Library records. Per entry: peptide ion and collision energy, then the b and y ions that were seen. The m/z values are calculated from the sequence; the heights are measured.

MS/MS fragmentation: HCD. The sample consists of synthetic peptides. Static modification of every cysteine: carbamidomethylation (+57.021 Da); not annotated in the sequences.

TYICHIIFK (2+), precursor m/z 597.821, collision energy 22
147.113 (0.24)[y1]  265.118 (0.74)[b2]  294.181 (0.40)[y2]  378.202 (0.17)[b3]  407.265 (0.07)[y3]
465.765 (0.91)[y7++]  547.297 (0.35)[y8++]  657.408 (0.23)[y5]  675.292 (0.08)[b5]  788.376 (0.26)[b6]
817.439 (0.79)[y6]  901.460 (0.34)[b7]  930.523 (1.00)[y7]  1048.528 (0.24)[b8]

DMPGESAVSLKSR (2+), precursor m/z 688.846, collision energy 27
247.075 (0.02)[b2]  565.812 (1.00)[y11++]  590.362 (0.04)[y5]  631.332 (0.06)[y12++]  760.468 (0.02)[y7]
847.500 (0.07)[y8]  976.542 (0.01)[y9]  1033.564 (0.04)[y10]  1130.616 (0.09)[y11]

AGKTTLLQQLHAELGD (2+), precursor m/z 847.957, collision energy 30
257.161 (0.29)[b3]  304.150 (0.18)[y3]  358.208 (0.41)[b4]  459.256 (0.20)[b5]  572.340 (0.36)[b6]
596.346 (0.23)[b11++]  631.864 (0.22)[b12++]  641.289 (0.49)[y6]  685.424 (0.23)[b7]  696.386 (1.00)[b13++]
752.928 (0.48)[b14++]  754.373 (0.20)[y7]  812.439 (0.19)[y15++]  882.432 (0.19)[y8]  941.541 (0.14)[b9]
1010.490 (0.23)[y9]  1054.625 (0.19)[b10]  1123.574 (0.41)[y10]  1236.658 (0.21)[y11]  1337.706 (0.18)[y12]
1438.754 (0.20)[y13]

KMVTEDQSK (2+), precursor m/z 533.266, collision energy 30
147.113 (0.06)[y1]  234.145 (0.10)[y2]  260.143 (0.11)[b2]  359.211 (0.10)[b3]  362.203 (0.12)[y3]
477.230 (0.14)[y4]  606.273 (0.07)[y5]  704.328 (0.09)[b6]  707.321 (0.73)[y6]  806.389 (0.95)[y7]
937.430 (1.00)[y8]

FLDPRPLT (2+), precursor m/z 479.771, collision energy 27
120.066 (0.02)[y1]  261.160 (0.16)[b2]  292.182 (0.01)[y5++]  376.187 (0.09)[b3]  583.356 (1.00)[y5]
698.383 (0.24)[y6]  811.467 (0.05)[y7]  839.477 (0.01)[b7]

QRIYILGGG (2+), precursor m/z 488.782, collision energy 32
133.061 (0.37)[y2]  190.082 (0.34)[y3]  281.161 (0.05)[b4++]  285.167 (0.07)[b2]  303.166 (0.11)[y4]
398.251 (0.04)[b3]  561.314 (0.42)[b4]  674.398 (1.00)[b5]  787.482 (0.52)[b6]  844.504 (0.26)[b7]

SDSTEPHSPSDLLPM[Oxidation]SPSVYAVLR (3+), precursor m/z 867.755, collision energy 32
175.119 (0.06)[y1]  203.066 (0.06)[b2]  288.203 (0.04)[y2]  290.098 (0.01)[b3]  387.271 (0.03)[y3]
452.766 (0.08)[y8++]  458.309 (0.06)[y4]  469.696 (0.01)[b9++]  496.282 (0.03)[y9++]  520.189 (0.03)[b5]
569.800 (0.02)[y10++]  570.726 (0.05)[b11++]  618.326 (1.00)[y11++]  621.372 (0.16)[y5]  627.268 (0.05)[b12++]
674.868 (0.03)[y12++]  720.440 (0.06)[y6]  732.336 (0.01)[b14++]  754.300 (0.10)[b7]  807.472 (0.11)[y7]
841.332 (0.25)[b8]  904.525 (0.68)[y8]  938.385 (0.05)[b9]  991.557 (0.67)[y9]  1025.417 (0.01)[b10]
1138.593 (0.11)[y10]  1140.444 (0.30)[b11]  1235.645 (0.54)[y11]  1253.528 (0.41)[b12]  1366.612 (0.45)[b13]

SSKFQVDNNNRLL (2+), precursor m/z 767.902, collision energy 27
303.166 (0.37)[b3]  401.287 (0.05)[y3]  450.235 (0.63)[b4]  515.330 (0.11)[y4]  578.293 (0.32)[b5]
629.373 (0.16)[y5]  645.813 (0.37)[b11++]  677.362 (0.32)[b6]  680.870 (0.79)[y11++]  702.355 (0.47)[b12++]
724.386 (0.16)[y12++]  743.416 (0.63)[y6]  792.389 (0.26)[b7]  858.443 (1.00)[y7]  957.511 (0.84)[y8]
1085.570 (0.84)[y9]  1232.638 (1.00)[y10]

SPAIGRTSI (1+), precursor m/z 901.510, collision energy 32
185.092 (0.21)[b2]  256.129 (1.00)[b3]  320.182 (0.06)[y3]  369.213 (0.29)[b4]  426.235 (0.08)[b5]
476.283 (0.08)[y4]  533.304 (0.16)[y5]  582.336 (0.63)[b6]  646.388 (0.12)[y6]  683.383 (0.17)[b7]
717.425 (0.12)[y7]  770.416 (0.30)[b8]  814.478 (0.14)[y8]